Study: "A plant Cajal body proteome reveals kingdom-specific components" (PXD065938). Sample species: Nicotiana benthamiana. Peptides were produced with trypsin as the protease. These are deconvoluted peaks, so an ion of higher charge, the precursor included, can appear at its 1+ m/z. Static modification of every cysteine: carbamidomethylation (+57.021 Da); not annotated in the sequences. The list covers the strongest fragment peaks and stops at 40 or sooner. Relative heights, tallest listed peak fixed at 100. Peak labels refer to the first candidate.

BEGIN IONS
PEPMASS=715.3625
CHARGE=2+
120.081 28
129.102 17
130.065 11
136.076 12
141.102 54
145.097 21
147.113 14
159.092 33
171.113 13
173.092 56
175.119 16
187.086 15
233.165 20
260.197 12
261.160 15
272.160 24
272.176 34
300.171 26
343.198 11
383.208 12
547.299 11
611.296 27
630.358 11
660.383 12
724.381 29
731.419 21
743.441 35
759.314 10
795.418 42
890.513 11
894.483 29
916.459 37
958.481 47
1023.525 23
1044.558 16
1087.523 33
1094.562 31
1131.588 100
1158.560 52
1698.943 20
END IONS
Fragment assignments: 120.081 = immonium F | 136.076 = immonium Y | 145.097 = a(2) | 173.092 = b(2) | 175.119 = y(1) | 272.160 = b(3) | 343.198 = b(4) | 611.296 = y(5) | 724.381 = y(6) | 795.418 = y(7) | 958.481 = y(8) | 1087.523 = y(9) | 1158.560 = y(10)
Match: TAVAEYAIAMSFR, probability 0.55; or TAVAEYAIAM[Oxidation]AFR, probability 0.35
Observed mass: 1428.710 Da